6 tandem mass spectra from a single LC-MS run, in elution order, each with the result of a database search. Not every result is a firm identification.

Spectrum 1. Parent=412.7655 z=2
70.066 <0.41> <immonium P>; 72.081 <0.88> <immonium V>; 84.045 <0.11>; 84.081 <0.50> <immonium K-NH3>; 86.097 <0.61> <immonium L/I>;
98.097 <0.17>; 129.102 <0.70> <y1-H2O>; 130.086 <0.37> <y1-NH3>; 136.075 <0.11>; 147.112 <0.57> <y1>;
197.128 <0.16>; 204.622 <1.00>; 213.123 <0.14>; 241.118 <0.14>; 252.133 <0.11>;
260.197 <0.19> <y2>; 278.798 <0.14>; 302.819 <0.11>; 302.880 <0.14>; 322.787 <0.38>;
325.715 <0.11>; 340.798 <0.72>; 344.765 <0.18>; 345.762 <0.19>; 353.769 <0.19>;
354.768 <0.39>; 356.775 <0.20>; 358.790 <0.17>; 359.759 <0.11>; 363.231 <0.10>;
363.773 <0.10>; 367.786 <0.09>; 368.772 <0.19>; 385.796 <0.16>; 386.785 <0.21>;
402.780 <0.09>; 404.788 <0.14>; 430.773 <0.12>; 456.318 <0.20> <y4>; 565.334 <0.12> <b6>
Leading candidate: [Delta:H(2)C(2)]-SALAPVIK - 0.35
Neutral mass: 823.516 Da

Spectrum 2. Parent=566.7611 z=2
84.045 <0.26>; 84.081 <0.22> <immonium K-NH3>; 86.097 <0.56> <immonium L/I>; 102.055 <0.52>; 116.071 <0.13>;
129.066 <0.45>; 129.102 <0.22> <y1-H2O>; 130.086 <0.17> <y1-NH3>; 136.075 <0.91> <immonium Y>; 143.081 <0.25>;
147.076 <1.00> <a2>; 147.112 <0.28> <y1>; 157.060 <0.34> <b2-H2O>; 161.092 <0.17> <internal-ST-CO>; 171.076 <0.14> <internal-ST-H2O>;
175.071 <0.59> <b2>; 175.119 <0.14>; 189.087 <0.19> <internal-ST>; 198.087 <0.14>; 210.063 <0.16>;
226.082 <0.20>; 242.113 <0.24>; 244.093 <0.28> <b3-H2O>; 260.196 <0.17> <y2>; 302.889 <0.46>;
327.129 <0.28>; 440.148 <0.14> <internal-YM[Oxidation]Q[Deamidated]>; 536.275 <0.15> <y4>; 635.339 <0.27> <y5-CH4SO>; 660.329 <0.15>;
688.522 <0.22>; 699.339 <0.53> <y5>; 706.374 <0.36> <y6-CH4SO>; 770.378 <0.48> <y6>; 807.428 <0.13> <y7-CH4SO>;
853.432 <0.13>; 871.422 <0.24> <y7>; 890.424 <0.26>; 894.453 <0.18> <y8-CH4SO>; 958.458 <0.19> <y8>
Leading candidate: SSSTAYM[Oxidation]Q[Deamidated]LK - 0.99
Elemental formula: C47H77N11O19S
Monoisotopic mass: 1131.5118 Da
Error: -3.7 ppm
Bonds covered: 7 of 9
Neutral mass: 1131.508 Da

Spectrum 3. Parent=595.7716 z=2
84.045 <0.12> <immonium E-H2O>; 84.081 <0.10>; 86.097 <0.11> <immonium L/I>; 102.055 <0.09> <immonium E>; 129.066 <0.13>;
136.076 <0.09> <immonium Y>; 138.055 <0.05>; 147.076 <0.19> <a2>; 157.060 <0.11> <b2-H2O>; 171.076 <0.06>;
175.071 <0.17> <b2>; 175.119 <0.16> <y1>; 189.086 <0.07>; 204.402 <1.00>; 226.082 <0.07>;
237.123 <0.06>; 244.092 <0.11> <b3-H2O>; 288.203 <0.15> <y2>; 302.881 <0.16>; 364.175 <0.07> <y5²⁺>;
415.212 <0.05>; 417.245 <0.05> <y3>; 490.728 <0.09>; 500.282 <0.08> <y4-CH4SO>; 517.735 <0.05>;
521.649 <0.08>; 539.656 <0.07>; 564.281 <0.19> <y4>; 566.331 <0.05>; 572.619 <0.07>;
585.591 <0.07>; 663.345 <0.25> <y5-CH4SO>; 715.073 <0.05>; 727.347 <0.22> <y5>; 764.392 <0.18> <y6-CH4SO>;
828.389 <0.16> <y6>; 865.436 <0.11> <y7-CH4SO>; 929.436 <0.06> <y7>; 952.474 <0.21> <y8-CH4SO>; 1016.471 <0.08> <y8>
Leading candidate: SSSTTYM[Oxidation]ELR - 0.75
Neutral mass: 1189.529 Da

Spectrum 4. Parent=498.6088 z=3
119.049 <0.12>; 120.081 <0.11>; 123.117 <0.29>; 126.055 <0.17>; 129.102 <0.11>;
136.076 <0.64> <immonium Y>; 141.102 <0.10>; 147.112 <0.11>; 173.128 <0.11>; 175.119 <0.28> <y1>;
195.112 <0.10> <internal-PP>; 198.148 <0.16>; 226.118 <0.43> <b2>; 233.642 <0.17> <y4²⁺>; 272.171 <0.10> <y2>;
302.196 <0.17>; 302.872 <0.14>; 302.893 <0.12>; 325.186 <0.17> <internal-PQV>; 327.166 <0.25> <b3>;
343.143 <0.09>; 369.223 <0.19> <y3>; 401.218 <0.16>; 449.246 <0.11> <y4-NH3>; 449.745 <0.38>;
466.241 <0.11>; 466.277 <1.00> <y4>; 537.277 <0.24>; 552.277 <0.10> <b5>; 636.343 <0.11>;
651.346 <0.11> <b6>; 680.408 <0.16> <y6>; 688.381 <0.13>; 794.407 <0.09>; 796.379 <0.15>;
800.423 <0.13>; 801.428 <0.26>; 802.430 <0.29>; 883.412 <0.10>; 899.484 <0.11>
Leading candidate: [Delta:H(2)C(2)]-AQTPQVYTIPPPR - 0.85
Monoisotopic mass: 1492.8038 Da
Error: +0.5 ppm
Bonds covered: 9 of 12
Neutral mass: 1492.805 Da

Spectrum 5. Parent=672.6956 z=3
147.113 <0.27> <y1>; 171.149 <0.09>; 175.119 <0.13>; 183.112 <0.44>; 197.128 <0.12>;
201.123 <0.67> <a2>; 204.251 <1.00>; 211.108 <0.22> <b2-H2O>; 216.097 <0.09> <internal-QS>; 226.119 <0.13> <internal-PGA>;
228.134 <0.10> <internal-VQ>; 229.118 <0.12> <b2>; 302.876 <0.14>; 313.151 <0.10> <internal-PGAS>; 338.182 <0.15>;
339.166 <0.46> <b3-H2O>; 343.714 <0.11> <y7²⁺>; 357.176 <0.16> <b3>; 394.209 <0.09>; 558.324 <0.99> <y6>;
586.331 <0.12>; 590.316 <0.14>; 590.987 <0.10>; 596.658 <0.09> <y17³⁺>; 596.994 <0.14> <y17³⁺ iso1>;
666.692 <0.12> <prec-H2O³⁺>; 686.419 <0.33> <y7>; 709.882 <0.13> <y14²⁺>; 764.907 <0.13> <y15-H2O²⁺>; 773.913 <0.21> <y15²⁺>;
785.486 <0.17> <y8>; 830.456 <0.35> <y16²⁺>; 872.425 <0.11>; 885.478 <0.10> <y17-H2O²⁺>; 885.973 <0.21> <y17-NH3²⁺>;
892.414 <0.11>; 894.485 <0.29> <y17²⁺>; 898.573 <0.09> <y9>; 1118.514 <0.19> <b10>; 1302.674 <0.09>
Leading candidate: EVQLQQSGPELVKPGASVK plus a sodium ion in place of a proton (+21.982 Da), site not determined - 0.90
Neutral mass: 2015.065 Da

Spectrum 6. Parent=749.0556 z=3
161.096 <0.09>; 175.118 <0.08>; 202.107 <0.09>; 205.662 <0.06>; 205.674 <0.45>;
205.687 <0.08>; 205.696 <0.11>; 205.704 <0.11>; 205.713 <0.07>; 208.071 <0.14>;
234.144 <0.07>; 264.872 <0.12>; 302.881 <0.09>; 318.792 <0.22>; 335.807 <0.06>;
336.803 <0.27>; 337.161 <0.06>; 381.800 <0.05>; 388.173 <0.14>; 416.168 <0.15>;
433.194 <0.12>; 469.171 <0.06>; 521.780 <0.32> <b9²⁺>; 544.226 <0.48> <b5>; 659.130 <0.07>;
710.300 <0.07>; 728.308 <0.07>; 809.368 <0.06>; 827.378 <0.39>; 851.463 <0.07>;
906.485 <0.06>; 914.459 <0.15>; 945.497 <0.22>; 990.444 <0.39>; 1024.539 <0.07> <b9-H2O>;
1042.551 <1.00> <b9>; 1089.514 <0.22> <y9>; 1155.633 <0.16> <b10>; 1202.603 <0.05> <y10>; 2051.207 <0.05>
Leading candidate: DEVEAKEKLITDLQDQNQK picked at isotope +1 - 0.40
Neutral mass: 2244.145 Da (M+1 peak)

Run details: Organism of origin: Mus musculus. Experimental condition: treatment: IgG control pull-down. Digestion enzyme: trypsin. Which instrument and fragmentation? Q Exactive and HCD.